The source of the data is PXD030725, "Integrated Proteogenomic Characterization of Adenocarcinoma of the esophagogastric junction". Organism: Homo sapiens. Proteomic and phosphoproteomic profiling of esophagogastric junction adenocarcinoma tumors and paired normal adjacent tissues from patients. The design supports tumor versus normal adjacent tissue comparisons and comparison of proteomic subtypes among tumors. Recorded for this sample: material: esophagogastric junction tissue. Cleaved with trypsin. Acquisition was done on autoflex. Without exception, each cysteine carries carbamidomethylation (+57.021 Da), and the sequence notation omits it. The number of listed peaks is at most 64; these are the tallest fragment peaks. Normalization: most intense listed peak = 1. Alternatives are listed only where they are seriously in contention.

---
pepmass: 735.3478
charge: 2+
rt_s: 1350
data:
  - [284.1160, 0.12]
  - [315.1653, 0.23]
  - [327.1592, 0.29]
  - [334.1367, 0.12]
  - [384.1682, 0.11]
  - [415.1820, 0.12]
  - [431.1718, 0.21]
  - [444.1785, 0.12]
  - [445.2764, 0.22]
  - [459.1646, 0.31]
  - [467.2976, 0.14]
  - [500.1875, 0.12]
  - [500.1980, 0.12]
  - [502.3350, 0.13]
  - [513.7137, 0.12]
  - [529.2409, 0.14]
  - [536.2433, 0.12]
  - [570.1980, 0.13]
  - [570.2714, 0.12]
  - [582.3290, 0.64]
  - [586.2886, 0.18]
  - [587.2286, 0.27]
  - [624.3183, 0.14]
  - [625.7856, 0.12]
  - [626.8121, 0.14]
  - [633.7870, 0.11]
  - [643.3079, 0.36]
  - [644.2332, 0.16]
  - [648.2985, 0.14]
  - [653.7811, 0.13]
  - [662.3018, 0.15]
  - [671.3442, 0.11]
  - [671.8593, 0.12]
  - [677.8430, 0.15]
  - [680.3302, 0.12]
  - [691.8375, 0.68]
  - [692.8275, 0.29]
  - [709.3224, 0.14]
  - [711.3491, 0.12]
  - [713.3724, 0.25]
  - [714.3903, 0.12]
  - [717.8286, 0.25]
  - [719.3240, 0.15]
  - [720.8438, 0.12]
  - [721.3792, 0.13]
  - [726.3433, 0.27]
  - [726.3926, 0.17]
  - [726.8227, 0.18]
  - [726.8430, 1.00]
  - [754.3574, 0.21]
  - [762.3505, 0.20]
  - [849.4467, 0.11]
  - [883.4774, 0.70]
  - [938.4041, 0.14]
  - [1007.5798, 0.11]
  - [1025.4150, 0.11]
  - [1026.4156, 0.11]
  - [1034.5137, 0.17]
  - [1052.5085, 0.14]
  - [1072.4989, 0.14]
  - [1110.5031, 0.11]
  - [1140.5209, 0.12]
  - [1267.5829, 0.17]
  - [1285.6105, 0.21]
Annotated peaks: y4 445.28, y5 582.33, y6 713.37, y8 883.48, y10++ 586.29, y11 1285.61, y11++ 643.31, y12++ 691.84, b4 459.16, b5 587.23, b9 1025.42, b11++ 633.79, b12++ 662.30, y3-NH3 315.17, b5-NH3 570.20, b12-NH3++ 653.78, a4 431.17, p-H2O++ 726.34, p-NH3++ 726.84, int PNCQ 500.19, b9 M+1 1026.42
Putative peptide: SPNCQGLMHLQGK, very high, 99%
Modified residues: only the fixed ones; Calculated mass: 1468.6915 Da; Bonds covered: 10 of 12; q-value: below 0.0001; Source protein: WD repeat-containing protein 82 (WDR82, Q6UXN9); Location: 138-150; Neutral mass: 1468.681 Da